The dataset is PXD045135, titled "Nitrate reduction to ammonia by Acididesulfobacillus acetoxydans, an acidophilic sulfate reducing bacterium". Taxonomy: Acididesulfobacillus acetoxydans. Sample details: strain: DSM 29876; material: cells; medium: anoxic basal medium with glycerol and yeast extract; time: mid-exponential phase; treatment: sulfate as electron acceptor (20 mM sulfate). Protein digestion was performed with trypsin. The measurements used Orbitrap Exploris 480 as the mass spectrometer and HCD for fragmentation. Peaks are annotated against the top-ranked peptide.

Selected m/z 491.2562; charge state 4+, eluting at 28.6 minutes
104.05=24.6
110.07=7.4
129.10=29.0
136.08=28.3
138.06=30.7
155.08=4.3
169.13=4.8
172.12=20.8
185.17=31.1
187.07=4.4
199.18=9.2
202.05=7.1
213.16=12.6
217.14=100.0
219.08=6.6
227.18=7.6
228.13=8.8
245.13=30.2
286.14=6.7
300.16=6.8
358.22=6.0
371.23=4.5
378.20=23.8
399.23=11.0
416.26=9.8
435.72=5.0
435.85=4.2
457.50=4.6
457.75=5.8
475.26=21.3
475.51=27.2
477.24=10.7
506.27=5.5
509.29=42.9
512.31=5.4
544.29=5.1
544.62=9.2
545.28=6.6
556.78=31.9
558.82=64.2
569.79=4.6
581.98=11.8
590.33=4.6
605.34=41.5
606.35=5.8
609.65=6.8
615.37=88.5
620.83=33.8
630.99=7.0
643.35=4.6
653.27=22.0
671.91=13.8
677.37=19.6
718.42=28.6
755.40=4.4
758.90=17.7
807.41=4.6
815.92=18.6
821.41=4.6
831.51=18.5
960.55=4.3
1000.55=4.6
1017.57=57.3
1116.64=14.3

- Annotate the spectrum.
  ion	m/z
y5	755.40
y5^2+	378.20
y6^2+	435.72
y8^2+	556.78
y9^2+	620.83
y10^2+	677.37
y11^2+	758.90
y11^3+	506.27
y12^2+	815.92
y12^3+	544.29
y13^3+	581.98
y14^3+	630.99
b2	219.08
y12-17^2+	807.41
b2-64	155.08
b5-64	545.28
p-64^4+	475.26
LKE internal	371.23
imm(M)	104.05
imm(Y)	136.08
p-64^4+ M+1	475.51
y12^3+ M+1	544.62

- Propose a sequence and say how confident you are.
  AM[+15.9949]LNYLKELDFNRYR, 0.99

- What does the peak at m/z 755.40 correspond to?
  mz=755.40; ion=y5; description=the last 5 residues (FNRYR), charge 1+

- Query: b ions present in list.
  b2.

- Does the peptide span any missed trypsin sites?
  Missed after K7 and R13; count 2.